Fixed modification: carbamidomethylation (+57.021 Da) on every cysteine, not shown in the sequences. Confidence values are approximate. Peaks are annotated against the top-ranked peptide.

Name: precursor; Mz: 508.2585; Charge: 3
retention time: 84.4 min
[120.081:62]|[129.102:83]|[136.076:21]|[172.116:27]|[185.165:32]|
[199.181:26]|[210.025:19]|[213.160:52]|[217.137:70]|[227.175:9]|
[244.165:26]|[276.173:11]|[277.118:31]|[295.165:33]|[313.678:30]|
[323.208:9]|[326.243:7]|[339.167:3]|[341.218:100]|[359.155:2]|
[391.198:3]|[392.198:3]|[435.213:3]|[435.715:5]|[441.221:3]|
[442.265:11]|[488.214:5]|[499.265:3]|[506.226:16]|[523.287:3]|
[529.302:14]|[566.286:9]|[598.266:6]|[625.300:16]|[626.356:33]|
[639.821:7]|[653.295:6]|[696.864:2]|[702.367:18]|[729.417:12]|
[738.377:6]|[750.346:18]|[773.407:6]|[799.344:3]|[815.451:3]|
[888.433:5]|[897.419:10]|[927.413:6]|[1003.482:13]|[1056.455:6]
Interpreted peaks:
244.165 y2 +PK
341.218 y3 +P
442.265 y4 +T
529.302 y5 +S
626.356 y6 +P
313.678 y6 2+
773.407 y7 +F
888.433 y8 +D
1003.482 y9 +D
566.286 y10 2+ +K
639.821 y11 2+ +F
392.198 b3 +MLF
750.346 b6 +KDD
897.419 b7 +F
129.102 y1-H2O
323.208 y3-H2O
435.715 y8-H2O 2+
217.137 a2
276.173 FK internal
359.155 KDD internal
391.198 FKD internal
506.226 FKDD internal
120.081 imm(F)
Assignment: MLFKDDFPSTPPK
How sure: secure, 99%
Modified residues: none
Formula: C71H107N15O20S
Monoisotopic mass: 1521.7538 Da
Precursor mass error: -0.1 ppm
Explained intensity: 60%
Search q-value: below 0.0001
Protein: SUMO-conjugating enzyme UBC9 (ubc-9, Q95017)
Protein positions: 62-74
Protein's organism: Caenorhabditis elegans
Measured neutral mass: 1521.754 Da
Residues whose order the peaks leave open: M1-L2, P12-K13

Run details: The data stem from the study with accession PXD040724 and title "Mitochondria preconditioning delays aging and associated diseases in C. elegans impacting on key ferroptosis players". Sample from Caenorhabditis elegans. The study asks whether mild iron depletion, through frataxin silencing or the iron chelator bipyridine, protects C. elegans against hypoxia-, age- and proteotoxicity-induced neuromuscular decline, possibly by counteracting ferroptosis. Proteomics of worm lysates was used to examine the mechanism. The digesting enzyme was trypsin. Measured on Q Exactive.